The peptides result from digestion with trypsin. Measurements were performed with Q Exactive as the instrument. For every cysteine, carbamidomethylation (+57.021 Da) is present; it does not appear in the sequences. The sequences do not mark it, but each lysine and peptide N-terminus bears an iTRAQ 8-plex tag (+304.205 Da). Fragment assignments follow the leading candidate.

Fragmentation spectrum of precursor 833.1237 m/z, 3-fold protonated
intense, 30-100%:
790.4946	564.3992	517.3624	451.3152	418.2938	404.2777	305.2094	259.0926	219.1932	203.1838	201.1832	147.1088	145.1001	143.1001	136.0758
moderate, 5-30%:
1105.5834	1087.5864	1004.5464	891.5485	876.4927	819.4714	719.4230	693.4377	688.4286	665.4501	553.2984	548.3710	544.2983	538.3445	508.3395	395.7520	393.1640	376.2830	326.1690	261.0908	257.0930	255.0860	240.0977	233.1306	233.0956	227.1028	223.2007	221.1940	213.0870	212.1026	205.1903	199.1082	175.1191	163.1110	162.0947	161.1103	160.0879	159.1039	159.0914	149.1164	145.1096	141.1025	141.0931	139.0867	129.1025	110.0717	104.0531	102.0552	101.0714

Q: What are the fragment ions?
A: 451.3152 = y1 +K; 564.3992 = y2 +L; 693.4377 = y3 +E; 790.4946 = y4 +P; 395.7520 = y4²⁺; 891.5485 = y5 +T; 404.2777 = b1 +V; 517.3624 = b2 +I; 688.4286 = b4 +GN; 819.4714 = b5 +M; 876.4927 = b6 +G; 1004.5464 = b7 +Q; 1105.5834 = b8 +T; 1087.5864 = b8-H2O; 376.2830 = a1; 101.0714 = imm Q; 102.0552 = imm E; 104.0531 = imm M; 305.2094 = tag ion

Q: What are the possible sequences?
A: VIGNMGQTMEQLTPELK (99%)

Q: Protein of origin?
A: Apolipoprotein B-100 (APOB, P04114), residues 491 to 507.

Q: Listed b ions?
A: b1, b2, b4, b5, b6, b7 and b8.

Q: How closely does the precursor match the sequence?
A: Error -1.9 ppm vs. calculated m/z 833.1253.

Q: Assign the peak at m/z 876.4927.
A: The signal at m/z 876.4927 is annotated b6: the first 6 residues (VIGNMG), charge 1+.